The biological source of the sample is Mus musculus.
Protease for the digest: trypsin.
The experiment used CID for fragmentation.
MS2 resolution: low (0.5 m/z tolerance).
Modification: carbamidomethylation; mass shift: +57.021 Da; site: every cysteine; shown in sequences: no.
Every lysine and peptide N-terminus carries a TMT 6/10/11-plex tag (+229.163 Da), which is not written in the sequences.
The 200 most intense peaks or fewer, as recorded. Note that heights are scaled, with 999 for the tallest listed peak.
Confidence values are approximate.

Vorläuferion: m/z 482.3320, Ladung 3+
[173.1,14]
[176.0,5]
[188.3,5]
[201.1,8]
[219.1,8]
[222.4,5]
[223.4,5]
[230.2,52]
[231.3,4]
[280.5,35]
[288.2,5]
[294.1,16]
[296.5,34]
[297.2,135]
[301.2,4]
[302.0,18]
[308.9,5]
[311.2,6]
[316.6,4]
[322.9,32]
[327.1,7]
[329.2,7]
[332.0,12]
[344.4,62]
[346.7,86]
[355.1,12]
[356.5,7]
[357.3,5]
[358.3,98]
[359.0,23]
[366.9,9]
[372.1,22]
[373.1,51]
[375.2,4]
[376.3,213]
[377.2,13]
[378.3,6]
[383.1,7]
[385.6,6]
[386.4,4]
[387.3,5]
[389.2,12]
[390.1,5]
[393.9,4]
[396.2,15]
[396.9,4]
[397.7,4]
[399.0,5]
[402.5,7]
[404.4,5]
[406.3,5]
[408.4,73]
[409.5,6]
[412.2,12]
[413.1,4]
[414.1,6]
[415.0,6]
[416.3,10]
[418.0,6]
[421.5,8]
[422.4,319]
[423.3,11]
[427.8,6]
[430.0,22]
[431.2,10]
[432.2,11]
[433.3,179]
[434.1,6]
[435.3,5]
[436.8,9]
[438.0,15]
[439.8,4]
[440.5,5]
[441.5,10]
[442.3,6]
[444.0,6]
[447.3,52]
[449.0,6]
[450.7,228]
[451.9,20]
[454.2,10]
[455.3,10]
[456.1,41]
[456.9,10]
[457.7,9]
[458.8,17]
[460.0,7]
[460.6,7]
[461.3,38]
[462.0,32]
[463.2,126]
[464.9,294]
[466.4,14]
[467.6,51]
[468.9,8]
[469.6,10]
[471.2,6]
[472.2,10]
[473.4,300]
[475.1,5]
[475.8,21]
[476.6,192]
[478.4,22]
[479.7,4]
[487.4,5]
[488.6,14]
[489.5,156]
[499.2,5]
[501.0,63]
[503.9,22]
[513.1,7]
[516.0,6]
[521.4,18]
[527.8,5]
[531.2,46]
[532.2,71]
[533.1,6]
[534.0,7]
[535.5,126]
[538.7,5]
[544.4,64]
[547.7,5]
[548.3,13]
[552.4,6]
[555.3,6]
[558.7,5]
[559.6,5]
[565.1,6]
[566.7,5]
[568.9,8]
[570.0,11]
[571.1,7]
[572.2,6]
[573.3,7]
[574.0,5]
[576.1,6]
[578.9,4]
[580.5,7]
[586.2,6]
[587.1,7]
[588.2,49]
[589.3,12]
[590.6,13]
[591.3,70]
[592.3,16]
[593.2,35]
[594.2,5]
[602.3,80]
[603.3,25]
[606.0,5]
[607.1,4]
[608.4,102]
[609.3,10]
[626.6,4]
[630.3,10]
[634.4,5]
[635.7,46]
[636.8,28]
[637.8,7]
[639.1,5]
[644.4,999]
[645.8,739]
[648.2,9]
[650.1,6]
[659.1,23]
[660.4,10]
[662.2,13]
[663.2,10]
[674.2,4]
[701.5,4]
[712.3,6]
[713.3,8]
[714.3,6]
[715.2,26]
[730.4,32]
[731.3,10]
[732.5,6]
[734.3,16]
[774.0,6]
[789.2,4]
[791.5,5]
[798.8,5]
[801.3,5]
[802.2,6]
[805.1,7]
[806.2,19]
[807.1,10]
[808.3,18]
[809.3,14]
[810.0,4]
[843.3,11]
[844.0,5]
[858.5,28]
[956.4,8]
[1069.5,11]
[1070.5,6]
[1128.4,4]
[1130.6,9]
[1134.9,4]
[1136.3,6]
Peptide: KGAQIIK (confident)
Calculated mass: 1443.9746 Da
Intensity explained: 34%
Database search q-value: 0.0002
Source protein: Large ribosomal subunit protein uL22m (Mrpl22, Q8BU88)
Precursor neutral mass: 1443.974 Da
Residues the ladder does not order: none
Matched peaks: 644.4 b2; 422.4 b4(2+); 376.3 y1; 476.6 precursor-H2O(3+); 489.5 y2; 535.5 b6(2+); 358.3 y1-H2O or b3(2+); 602.3 y3; 730.4 y4; 322.9 b2(2+); 858.5 y6; 603.3 y3 M+1; 430.0 y6(2+); 377.2 y1 M+1; 731.3 y4 M+1